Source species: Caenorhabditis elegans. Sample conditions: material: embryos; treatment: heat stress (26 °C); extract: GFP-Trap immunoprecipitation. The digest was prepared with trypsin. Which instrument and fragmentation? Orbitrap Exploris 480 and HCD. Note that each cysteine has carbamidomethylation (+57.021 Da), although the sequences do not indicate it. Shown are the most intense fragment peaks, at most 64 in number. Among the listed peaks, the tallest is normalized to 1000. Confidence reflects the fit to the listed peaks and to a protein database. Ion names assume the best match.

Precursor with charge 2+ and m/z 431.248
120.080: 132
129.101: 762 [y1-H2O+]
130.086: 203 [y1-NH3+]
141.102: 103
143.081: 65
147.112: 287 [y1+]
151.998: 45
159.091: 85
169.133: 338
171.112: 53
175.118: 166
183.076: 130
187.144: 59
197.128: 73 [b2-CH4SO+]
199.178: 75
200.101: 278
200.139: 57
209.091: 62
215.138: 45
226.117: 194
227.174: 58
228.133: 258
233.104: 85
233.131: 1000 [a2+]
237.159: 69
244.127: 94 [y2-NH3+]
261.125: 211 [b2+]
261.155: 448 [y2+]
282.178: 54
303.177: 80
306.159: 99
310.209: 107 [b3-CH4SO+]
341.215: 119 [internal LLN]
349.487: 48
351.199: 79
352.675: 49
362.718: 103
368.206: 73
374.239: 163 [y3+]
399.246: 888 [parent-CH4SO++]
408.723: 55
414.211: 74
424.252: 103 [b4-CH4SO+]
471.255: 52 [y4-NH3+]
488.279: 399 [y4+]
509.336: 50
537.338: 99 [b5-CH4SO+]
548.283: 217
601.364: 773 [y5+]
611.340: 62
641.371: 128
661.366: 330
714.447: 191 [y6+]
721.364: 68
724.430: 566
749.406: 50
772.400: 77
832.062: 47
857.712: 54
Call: M[Oxidation]LLNLNK
Estimated probability: 99%
Mods: oxidation on M1
Monoisotopic mass: 860.4790 Da
Intensity explained: 56%
From protein: 26S proteasome non-ATPase regulatory subunit 14 (rpn-11, O76577)
Position in protein: 218-224
Observed mass: 860.481 Da
Residues the ladder does not order: none